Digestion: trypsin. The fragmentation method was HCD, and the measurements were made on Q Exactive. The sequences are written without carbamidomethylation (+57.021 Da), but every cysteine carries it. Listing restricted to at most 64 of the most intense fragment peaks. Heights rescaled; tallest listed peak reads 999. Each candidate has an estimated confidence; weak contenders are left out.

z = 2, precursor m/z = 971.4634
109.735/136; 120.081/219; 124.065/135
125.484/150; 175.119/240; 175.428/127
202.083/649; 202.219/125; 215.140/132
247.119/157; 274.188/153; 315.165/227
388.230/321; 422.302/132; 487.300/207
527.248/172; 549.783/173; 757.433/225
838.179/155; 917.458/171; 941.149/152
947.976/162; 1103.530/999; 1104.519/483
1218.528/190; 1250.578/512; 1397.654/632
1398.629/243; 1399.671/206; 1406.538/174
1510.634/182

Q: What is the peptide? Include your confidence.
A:
  SNLTEFFGECGNVVNVR - 0.99

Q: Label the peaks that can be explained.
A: y10 = 1103.53, b2 = 202.08, y12 = 1397.65, y11 = 1250.58, y3 = 388.23, y1 = 175.12, b3 = 315.17, y7 = 757.43, imm(F) = 120.08, y4 = 487.30, b5-H2O = 527.25, y8 = 917.46, y2 = 274.19, int(LT) = 215.14

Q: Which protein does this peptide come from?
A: RRM domain-containing protein (LOC112289852, A0A2K1JRZ2), residues 439 to 455.

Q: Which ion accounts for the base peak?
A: The m/z 1103.530 peak is y10, meaning the last 10 residues (GECGNVVNVR), charge 1+.

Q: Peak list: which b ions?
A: b2 and b3.